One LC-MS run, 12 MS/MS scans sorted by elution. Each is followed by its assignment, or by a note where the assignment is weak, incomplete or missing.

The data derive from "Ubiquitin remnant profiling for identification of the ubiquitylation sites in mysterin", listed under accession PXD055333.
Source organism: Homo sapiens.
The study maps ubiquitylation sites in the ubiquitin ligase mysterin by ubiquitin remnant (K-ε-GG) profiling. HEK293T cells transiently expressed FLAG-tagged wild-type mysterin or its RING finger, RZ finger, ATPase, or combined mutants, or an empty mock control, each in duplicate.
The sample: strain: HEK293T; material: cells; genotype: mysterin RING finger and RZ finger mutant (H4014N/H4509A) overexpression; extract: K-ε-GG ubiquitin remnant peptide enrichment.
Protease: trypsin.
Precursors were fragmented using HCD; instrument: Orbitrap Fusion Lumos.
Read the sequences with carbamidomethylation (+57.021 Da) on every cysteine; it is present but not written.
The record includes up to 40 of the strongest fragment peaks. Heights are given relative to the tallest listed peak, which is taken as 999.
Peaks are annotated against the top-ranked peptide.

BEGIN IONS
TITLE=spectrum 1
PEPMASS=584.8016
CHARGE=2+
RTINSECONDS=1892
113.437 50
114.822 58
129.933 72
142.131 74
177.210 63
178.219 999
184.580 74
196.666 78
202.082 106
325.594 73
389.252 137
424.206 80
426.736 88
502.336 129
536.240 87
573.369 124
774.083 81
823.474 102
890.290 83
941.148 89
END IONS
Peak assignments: {"389.252": "y2 +K[GG]K", "502.336": "y3 +I", "573.369": "y4 +A", "823.474": "y6 +SY"}
Leading candidate: GSSNSYAIK[GG]K [likely, 75%]; else GSSNSYAIKK[GG] [unlikely, 15%]
The peaks do not settle the modification site.
Species: Homo sapiens | Precursor neutral mass: 1167.589 Da

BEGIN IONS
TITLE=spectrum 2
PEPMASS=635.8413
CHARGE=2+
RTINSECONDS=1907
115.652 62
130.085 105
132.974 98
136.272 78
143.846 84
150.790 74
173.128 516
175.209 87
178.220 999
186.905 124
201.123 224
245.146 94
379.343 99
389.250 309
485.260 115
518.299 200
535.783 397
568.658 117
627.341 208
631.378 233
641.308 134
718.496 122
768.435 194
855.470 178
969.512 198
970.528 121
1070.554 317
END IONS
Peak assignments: {"389.250": "y2 +K[GG]K", "518.299": "y3 +E", "631.378": "y4 +L", "768.435": "y5 +H", "855.470": "y6 +S", "969.512": "y7 +N", "485.260": "y7++", "1070.554": "y8 +T", "535.783": "y8++", "201.123": "b2 +SL", "130.085": "y1-NH3", "173.128": "a2"}
Leading candidate: SLTNSHLEK[GG]K [probable, 85%]; else SLTNSHLEKK[GG] [unlikely, 15%]
The peaks do not settle the modification site.
Modifications: a diglycine remnant of ubiquitin on K9 | Theoretical neutral mass: 1269.6677 Da | Error: +0.3 ppm | Backbone bonds with an ion: 7 of 9 | Species: Homo sapiens | Precursor neutral mass: 1269.668 Da

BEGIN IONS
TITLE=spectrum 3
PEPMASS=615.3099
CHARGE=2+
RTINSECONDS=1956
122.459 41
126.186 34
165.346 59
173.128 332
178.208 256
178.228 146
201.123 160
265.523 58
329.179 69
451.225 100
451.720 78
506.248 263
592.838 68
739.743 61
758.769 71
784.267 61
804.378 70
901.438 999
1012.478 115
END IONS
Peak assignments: {"804.378": "y5", "901.438": "y6 +P", "451.225": "y6++", "201.123": "b2 +SI", "329.179": "b3 +Q", "1012.478": "y7-NH3", "506.248": "y7-H2O++", "173.128": "a2"}
Leading candidate: SIQPEEK[GG]ER [probable, 90%]
Modifications: a diglycine remnant of ubiquitin on K7 | Theoretical neutral mass: 1228.6048 Da | Error: +0.4 ppm | Backbone bonds with an ion: 3 of 8 | Species: Homo sapiens | Precursor neutral mass: 1228.605 Da

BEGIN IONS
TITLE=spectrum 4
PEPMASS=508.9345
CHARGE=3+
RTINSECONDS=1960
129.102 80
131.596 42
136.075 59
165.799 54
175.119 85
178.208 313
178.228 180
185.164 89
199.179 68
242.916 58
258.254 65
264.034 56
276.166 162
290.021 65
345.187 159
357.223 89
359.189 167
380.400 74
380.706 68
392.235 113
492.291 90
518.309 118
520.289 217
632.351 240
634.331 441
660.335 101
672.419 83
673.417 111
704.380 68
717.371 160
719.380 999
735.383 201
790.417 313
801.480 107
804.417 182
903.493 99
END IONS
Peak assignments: {"175.119": "y1 +R", "276.166": "y2 +T", "518.309": "y3 +K[GG]", "632.351": "y4 +N", "719.380": "y5 +S", "790.417": "y6 +A", "357.223": "b3 +RLS", "520.289": "b4 +Y", "634.331": "b5 +N", "735.383": "b6 +T", "717.371": "b6-H2O", "359.189": "b6-H2O++", "492.291": "a4", "136.075": "immonium Y"}
Leading candidate: RLSYNTASNK[GG]TR [confident, 99%]
Modifications: a diglycine remnant of ubiquitin on K10 | Theoretical neutral mass: 1523.7805 Da | Error: +0.8 ppm | Backbone bonds with an ion: 9 of 11 | Species: Homo sapiens | Precursor neutral mass: 1523.782 Da

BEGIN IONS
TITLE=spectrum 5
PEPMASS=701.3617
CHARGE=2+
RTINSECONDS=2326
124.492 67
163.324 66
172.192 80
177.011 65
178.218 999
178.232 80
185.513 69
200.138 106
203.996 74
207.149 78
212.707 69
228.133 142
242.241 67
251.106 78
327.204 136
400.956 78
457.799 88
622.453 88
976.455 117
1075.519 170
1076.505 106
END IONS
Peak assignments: {"976.455": "y7", "1075.519": "y8 +V", "228.133": "b2 +NL", "327.204": "b3 +V", "200.138": "a2"}
Leading candidate: NLVVK[GG]ENCSPK [likely, 80%]; else NLVVKENCSPK[GG] [unlikely, 5%]
The peaks do not settle the modification site.
Species: Homo sapiens | Precursor neutral mass: 1400.709 Da

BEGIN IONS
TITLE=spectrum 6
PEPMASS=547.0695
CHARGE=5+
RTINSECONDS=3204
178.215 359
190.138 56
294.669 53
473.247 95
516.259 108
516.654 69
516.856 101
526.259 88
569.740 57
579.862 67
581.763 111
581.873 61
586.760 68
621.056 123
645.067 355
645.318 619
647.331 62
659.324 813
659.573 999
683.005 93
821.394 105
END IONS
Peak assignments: {"659.324": "y11++", "821.394": "b7", "473.247": "y8-NH3++"}
Leading candidate: DCLTLFAGDPGLGPEEPRAAM[Oxidation]GK[GG]AK [possible, 40%]; else DCLTLFAGDPGLGPEEPRAAM[Oxidation]GKAK[GG] [unlikely, 20%]; else anything else [possible, 40%]
The peaks do not settle the modification site.
Precursor neutral mass: 2730.311 Da

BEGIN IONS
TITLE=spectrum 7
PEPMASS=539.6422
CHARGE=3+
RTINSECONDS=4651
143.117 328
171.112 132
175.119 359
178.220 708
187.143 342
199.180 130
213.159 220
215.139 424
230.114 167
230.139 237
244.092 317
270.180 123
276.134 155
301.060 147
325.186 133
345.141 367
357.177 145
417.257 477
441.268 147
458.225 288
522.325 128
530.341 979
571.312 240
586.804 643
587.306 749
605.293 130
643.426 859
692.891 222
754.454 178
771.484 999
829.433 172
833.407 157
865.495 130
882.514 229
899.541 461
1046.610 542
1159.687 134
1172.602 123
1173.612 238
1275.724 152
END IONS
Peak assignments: {"175.119": "y1 +R", "417.257": "y2 +K[GG]", "530.341": "y3 +L", "643.426": "y4 +L", "771.484": "y5 +Q", "899.541": "y6 +Q", "1046.610": "y7 +F", "1159.687": "y8 +I", "215.139": "b2 +IT", "458.225": "b4 +QD", "571.312": "b5 +I", "754.454": "y5-NH3", "882.514": "y6-NH3", "692.891": "y10-H2O++", "325.186": "b3-H2O", "187.143": "a2", "230.114": "int. TQ", "244.092": "int. QD", "276.134": "int. FQ", "345.141": "int. TQD", "357.177": "int. QDI"}
Leading candidate: ITQDIFQQLLK[GG]R [confident, 99%]
Modifications: a diglycine remnant of ubiquitin on K11 | Theoretical neutral mass: 1615.9046 Da | Error: +0.1 ppm | Backbone bonds with an ion: 9 of 11 | Species: Homo sapiens | Precursor neutral mass: 1615.905 Da

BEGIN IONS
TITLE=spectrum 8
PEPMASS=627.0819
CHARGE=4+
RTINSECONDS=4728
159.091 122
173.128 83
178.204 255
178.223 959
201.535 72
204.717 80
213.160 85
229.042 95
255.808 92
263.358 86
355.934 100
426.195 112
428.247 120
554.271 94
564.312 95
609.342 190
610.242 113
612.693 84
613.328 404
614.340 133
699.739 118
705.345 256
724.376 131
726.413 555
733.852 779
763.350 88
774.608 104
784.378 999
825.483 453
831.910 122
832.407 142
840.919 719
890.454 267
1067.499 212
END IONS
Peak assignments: {"1067.499": "y10", "705.345": "y12++ +WR", "733.852": "y13++ +G", "784.378": "y14++ +T", "840.919": "y15++ +L", "890.454": "y16++ +V", "613.328": "b5", "726.413": "b6 +I", "825.483": "b7 +V", "831.910": "y15-H2O++", "832.407": "y15-NH3++", "213.160": "int. VI", "159.091": "immonium W"}
Leading candidate: K[GG]GDVVIVLTGWRPGSGFTNTMR [probable, 90%]
Modifications: a diglycine remnant of ubiquitin on K1 | Theoretical neutral mass: 2504.2958 Da | Error: +1.1 ppm | Backbone bonds with an ion: 7 of 21 | Species: Homo sapiens | Precursor neutral mass: 2504.298 Da

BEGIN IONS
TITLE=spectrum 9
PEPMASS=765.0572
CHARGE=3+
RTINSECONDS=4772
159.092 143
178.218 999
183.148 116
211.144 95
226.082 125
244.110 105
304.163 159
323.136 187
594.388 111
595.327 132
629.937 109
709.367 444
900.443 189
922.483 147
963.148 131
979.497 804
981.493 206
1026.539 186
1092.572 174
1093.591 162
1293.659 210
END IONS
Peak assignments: {"304.163": "y2 +ER", "709.367": "y4 +YK[GG]", "922.483": "y6 +NV", "979.497": "y7 +G", "1092.572": "y8 +L", "1293.659": "y10 +SN", "226.082": "b2-NH3", "323.136": "b3-NH3", "183.148": "int. PL-CO", "211.144": "int. PL"}
Leading candidate: QNPLLAEAYSNLGNVYK[GG]ER [probable, 90%]
Modifications: a diglycine remnant of ubiquitin on K17 | Theoretical neutral mass: 2292.1499 Da | Error: -0.0 ppm | Backbone bonds with an ion: 6 of 18 | Species: Homo sapiens | Precursor neutral mass: 2292.150 Da

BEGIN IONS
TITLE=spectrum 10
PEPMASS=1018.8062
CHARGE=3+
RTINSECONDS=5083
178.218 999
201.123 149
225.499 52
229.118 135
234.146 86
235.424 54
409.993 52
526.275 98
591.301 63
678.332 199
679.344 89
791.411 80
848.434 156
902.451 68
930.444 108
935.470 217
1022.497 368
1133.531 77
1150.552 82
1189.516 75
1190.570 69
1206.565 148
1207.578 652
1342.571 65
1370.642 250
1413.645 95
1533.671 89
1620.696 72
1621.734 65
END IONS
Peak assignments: {"234.146": "y2 +SK", "591.301": "y5 +LED", "678.332": "y6 +S", "791.411": "y7 +L", "848.434": "y8 +G", "935.470": "y9 +S", "1022.497": "y10 +S", "1150.552": "y11 +Q", "1207.578": "y12 +G", "1370.642": "y13 +Y", "1413.645": "y23++", "229.118": "b2 +VE", "1133.531": "y11-NH3", "201.123": "a2", "526.275": "int. PWK[GG]", "930.444": "int. PWK[GG]EQF"}
Leading candidate: VEPWK[GG]EQFFESYYGQSSGLSLEDSK [probable, 90%]
Modifications: a diglycine remnant of ubiquitin on K5 | Theoretical neutral mass: 3053.3931 Da | Error: +1.2 ppm | Backbone bonds with an ion: 11 of 24 | Species: Homo sapiens | Precursor neutral mass: 3053.397 Da

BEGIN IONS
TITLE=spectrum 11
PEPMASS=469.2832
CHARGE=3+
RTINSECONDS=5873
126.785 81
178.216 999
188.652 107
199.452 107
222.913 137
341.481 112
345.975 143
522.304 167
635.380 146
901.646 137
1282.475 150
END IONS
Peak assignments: {"522.304": "y4", "635.380": "y5 +I"}
Leading candidate: RMTIIGVILSFR [possible, 60%]; else anything else [possible, 40%]
Precursor neutral mass: 1404.828 Da

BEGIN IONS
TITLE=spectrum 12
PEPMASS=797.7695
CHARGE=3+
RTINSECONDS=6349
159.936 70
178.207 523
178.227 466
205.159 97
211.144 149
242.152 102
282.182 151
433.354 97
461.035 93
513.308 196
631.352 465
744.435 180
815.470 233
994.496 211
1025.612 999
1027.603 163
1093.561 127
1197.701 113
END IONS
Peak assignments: {"631.352": "y6", "744.435": "y7 +I", "815.470": "y8 +A", "1025.612": "y10 +PL", "513.308": "y10++", "242.152": "b3 +GIA", "994.496": "b9", "1093.561": "b10 +V", "211.144": "int. PL", "282.182": "int. PLA"}
Leading candidate: GIAYVEFVDVSSVPLAIGLTGQR [probable, 90%]
Modifications: none | Theoretical neutral mass: 2390.2846 Da | Error: +0.9 ppm | Backbone bonds with an ion: 7 of 22 | Species: Homo sapiens | Precursor neutral mass: 2390.287 Da